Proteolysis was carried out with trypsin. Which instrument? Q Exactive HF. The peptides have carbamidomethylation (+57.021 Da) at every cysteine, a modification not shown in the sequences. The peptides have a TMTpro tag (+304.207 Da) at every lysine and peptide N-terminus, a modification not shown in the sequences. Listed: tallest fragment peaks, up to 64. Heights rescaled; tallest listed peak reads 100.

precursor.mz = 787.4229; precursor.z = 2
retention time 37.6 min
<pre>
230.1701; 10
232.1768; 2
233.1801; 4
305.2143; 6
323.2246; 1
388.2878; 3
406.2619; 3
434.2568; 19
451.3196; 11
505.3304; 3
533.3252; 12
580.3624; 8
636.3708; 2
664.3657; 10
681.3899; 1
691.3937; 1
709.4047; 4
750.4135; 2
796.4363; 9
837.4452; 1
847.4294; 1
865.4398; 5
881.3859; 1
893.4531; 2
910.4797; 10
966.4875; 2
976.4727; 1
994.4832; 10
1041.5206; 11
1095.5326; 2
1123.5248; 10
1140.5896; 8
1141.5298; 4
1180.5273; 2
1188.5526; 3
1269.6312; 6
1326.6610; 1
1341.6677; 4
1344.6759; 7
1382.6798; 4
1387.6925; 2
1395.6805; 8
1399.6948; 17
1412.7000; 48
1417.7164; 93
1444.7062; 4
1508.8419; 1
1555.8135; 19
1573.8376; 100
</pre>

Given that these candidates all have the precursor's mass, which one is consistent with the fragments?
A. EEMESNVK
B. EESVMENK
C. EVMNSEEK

C, which is EVMNSEEK. Compare the matched b and y ions: 4 for A, 4 for B and 13 for C.

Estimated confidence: near certain, 99%
Fragment matches: 305.2143: whole tag; 406.2619: a1; 434.2568: b1; 451.3196: y1; 505.3304: a2; 533.3252: b2; 580.3624: y2; 636.3708: a3; 664.3657: b3; 691.3937: y3-18; 709.4047: y3; 796.4363: y4; 837.4452: a5; 847.4294: b5-18; 865.4398: b5; 893.4531: y5-17; 910.4797: y5; 966.4875: a6; 976.4727: b6-18; 994.4832: b6; 1041.5206: y6; 1095.5326: a7; 1123.5248: b7; 1140.5896: y7; 1573.8376: precursor